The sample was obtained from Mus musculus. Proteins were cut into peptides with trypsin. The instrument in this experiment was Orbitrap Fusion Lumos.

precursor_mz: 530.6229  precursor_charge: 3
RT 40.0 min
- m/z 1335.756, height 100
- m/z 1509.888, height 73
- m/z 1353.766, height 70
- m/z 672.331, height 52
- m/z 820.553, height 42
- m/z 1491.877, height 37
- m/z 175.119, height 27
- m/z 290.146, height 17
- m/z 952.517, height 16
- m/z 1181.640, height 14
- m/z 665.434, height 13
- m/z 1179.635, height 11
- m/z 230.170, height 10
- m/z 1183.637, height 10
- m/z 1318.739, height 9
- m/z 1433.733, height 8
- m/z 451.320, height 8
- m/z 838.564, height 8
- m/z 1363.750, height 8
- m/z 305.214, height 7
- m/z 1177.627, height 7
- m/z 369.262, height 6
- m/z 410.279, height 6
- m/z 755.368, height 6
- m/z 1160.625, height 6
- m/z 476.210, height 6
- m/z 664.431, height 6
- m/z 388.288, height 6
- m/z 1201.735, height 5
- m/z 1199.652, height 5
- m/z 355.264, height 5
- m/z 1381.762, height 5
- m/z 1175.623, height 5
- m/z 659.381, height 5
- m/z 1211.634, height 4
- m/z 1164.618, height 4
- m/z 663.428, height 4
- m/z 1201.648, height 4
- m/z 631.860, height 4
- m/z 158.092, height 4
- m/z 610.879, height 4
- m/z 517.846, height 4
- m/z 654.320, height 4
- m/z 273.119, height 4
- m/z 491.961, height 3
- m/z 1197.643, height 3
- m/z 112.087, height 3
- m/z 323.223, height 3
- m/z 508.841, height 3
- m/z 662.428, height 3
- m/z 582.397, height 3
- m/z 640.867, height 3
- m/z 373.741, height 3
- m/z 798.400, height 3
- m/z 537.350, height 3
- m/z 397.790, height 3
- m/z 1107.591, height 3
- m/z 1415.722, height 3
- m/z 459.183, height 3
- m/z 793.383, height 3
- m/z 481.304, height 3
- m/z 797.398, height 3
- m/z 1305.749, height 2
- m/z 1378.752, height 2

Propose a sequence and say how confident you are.
[TMTpro]-K[TMTpro]T[Phospho]PVGEDR
Probability correct: 0.99

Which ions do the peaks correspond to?
175.119	y1
290.146	y2
476.210	y4
672.331	y6
369.262	b1++
158.092	y1-NH3
273.119	y2-NH3
459.183	y4-NH3
654.320	y6-H2O
755.368	y7-H3PO4
820.553	b2-H3PO4
508.841	b4-H3PO4++
537.350	b5-H3PO4++
659.381	b7-H3PO4++
112.087	imm. R-NH3
305.214	whole tag

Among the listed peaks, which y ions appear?
y1, y2, y4 and y6.

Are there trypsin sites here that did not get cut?
Missed after K1; count 1.

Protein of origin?
182 kDa tankyrase-1-binding protein (Tnks1bp1, P58871), residues 994 to 1001.

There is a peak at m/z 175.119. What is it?
The ion y1 accounts for m/z 175.119: the last residue (R), charge 1+.